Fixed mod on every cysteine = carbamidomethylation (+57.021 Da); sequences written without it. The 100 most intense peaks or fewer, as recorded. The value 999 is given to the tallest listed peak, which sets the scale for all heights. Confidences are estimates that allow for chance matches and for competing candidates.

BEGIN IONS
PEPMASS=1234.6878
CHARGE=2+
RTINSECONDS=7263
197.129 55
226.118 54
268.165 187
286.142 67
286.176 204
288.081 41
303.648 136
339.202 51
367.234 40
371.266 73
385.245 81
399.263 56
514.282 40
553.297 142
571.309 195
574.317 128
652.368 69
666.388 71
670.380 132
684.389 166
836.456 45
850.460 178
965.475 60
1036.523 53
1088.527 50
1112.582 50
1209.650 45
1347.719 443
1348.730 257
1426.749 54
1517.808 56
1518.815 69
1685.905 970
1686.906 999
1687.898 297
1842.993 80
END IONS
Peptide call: LTAIVEGVPAGLPLTADYINAELK
Reliability: 90%
Not ruled out: none in contention
Mods: none
Calculated monoisotopic mass: 2467.3574 Da
Explained intensity: 82%
Bond coverage: 10 of 23
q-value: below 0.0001
From protein: Chorismate synthase (aroC, A0AAX1K596)
Neutral mass: 2467.361 Da
Order not shown by the fragments: L1-A3, V5-G7, P9-A10, G11-L12, P13-T15, Y18-I19, N20-K24
Explained peaks:
y5 574.317
y7 850.460
y8 965.475
y9 1036.523
y12 1347.719
y14 1517.808
y16 1685.905
b3 286.176
b4 399.263
b7 684.389
y6-NH3 670.380
b2-H2O 197.129
b3-H2O 268.165
b7-H2O 666.388
a4 371.266
PAG internal 226.118
PAGL internal 339.202
TAIV internal 385.245
y12 13C 1348.730
y14 13C 1518.815
y16 13C 1686.906
y16 13C2 1687.898

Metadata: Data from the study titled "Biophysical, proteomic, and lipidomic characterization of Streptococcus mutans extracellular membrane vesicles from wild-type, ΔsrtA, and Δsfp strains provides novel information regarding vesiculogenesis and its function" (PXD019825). Taxonomy: Streptococcus mutans serotype C. Sample details: material: cytoplasmic membrane; medium: Terleckyj defined medium; genotype: srtA deletion. Proteins were subjected to digestion with trypsin. For these measurements the instrument was Q Exactive HF.